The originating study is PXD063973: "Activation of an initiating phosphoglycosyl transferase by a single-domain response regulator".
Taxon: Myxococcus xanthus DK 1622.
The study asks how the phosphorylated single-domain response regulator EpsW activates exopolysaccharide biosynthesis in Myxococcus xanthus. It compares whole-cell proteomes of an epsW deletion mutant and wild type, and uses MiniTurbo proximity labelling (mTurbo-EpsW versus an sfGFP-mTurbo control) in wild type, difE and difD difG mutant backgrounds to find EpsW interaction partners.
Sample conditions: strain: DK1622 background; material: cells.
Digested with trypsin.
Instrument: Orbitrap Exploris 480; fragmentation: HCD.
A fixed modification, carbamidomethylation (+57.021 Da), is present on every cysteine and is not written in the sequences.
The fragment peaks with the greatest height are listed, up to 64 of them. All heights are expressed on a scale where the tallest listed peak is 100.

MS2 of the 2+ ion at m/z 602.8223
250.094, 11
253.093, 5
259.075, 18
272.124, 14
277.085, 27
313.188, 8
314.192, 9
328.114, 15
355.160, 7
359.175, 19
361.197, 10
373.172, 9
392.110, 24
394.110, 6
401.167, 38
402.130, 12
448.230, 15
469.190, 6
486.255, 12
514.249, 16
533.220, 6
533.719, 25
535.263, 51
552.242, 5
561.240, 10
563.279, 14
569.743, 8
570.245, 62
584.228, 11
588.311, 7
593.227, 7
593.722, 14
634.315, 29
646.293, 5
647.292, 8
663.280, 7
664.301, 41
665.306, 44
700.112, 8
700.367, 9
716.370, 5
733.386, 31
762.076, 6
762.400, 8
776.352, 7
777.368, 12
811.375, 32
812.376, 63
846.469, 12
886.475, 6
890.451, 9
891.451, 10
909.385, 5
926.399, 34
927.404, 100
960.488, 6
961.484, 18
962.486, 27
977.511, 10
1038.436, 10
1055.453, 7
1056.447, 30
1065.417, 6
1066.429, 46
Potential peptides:
#1 LNMLVAGGTGSGK, 0.90
Mods: none; Chemical formula: C50H89N15O17S; Monoisotopic mass: 1203.6282 Da; Cleavages seen: 5 of 12; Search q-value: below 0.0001; Source protein: Type II/IV secretion system ATPase, TadA family (MXAN_0759, Q1DE98); Protein positions: 188-200; Measured neutral mass: 1203.630 Da
Peaks accounted for:
359.175	b3
563.279	y7
634.315	y8
733.386	y9
846.469	y10
960.488	y11-NH3
977.511	y11
Another precursor seems to contribute: M[Oxidation]EDFESSWR [z=2] - b2 277.085, y2 361.197, b3 392.110, y3 448.230, y4 535.263, y5 664.301, y6 811.375, y7 926.399